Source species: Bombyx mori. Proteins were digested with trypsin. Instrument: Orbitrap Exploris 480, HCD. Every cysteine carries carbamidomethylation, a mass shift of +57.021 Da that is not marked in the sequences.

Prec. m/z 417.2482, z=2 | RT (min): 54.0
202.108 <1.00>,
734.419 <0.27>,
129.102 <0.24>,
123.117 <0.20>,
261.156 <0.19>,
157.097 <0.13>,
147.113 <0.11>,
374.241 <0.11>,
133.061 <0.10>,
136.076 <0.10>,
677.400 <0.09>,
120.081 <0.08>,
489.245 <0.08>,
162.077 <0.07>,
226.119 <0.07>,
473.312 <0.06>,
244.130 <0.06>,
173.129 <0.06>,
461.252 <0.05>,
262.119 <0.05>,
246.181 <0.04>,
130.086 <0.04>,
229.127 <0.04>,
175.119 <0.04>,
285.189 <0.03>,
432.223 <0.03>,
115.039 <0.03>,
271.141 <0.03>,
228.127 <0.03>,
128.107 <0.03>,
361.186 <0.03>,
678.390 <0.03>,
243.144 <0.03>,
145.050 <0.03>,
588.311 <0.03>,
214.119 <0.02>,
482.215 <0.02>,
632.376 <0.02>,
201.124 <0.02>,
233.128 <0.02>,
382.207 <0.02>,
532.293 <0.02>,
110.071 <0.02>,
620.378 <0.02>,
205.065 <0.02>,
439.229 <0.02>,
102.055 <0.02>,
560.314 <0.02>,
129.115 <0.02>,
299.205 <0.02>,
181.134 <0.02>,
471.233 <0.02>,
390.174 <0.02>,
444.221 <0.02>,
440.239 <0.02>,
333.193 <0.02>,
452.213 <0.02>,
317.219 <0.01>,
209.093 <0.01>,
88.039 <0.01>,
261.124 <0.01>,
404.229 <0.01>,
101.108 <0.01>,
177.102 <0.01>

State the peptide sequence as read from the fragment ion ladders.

Since the precursor at m/z 417.2482 has charge 2+, its neutral mass is 832.482 Da.

Stepping through the y ions from the C-terminus, beginning from water plus a proton (19.018):
y1 147.113: +128.095 = K
y2 246.181: +99.068 = V
y3 317.219: +71.038 = A
y4 374.241: +57.022 = G
y5 473.312: +99.071 = V
y6 620.378: +147.066 = F
y7 677.400: +57.022 = G
y8 734.419: +57.019 = G
Delta (MH+ - last y): 99.07 = V

The b ions, taken from the N-terminus, build up from a proton (1.007):
b? 157.097: +156.090 = a gap, perhaps R, or G + V
b? 214.119: +57.022 = G
b? 361.186: +147.067 = F
b? 588.311: +227.125 = a gap, perhaps A + R, or L/I + N, or Q + V
From the last b ion to the whole peptide (MH+, less water): 227.17 = a gap, perhaps K + V

The spectrum matches VGGFVGAVK, whose calculated mass is 832.481 Da.

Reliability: firm, 99%
Peak assignments: y1 +K 147.113; y2 +V 246.181; y3 +A 317.219; y4 +G 374.241; y5 +V 473.312; y6 +F 620.378; y7 +G 677.400; y8 +G 734.419; b2 +VG 157.097; b3 +G 214.119; b4 +F 361.186; b7 +VGA 588.311; y1-NH3 130.086; y3-H2O 299.205; a2 129.102; a4 333.193; internal-GGF 262.119; Imm-K 101.108; Imm-F 120.081